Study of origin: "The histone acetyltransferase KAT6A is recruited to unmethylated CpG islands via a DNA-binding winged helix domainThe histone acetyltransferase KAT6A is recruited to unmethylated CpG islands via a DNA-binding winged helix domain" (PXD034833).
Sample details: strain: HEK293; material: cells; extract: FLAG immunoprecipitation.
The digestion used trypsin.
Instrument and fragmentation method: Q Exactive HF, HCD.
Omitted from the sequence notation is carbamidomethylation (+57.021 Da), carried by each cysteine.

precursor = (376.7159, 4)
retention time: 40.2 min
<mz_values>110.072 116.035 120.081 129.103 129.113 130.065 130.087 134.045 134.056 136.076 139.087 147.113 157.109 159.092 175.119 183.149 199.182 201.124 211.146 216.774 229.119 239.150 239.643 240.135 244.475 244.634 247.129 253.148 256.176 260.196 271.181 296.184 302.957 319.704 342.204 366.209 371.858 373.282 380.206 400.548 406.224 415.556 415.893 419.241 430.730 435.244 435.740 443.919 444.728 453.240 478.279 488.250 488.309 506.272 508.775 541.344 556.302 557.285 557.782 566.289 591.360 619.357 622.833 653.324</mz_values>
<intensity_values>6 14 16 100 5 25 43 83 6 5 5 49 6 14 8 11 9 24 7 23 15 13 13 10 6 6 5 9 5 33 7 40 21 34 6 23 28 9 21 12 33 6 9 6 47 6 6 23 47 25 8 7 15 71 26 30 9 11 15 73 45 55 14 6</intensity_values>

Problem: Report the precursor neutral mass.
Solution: That works out to 1502.834 Da: (m/z − 1.00728) × 4.

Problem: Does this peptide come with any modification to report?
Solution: No modifications to list.

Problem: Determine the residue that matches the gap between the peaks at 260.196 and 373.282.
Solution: The peaks are 113.086 apart, matching leucine or isoleucine (L/I) with residue mass 113.084.

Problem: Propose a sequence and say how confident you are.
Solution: RRPYWEKDIIK, 99%

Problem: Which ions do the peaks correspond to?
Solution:
ion	m/z
y1-H2O	129.103
b8^2+	566.289
y1	147.113
b6^2+	444.728
y1-NH3	130.087
b2-NH3	296.184
y2	260.196
b7^2+	508.775
b5^2+	380.206
y4	488.309
b9^2+	622.833
immonium W	159.092
b8-H2O^2+	557.285
b4-NH3	556.302
y3	373.282
b9^3+ M+1	415.893
b2^2+	157.109
b9^3+	415.556
DII internal	342.204
immonium Y	136.076
a1	129.113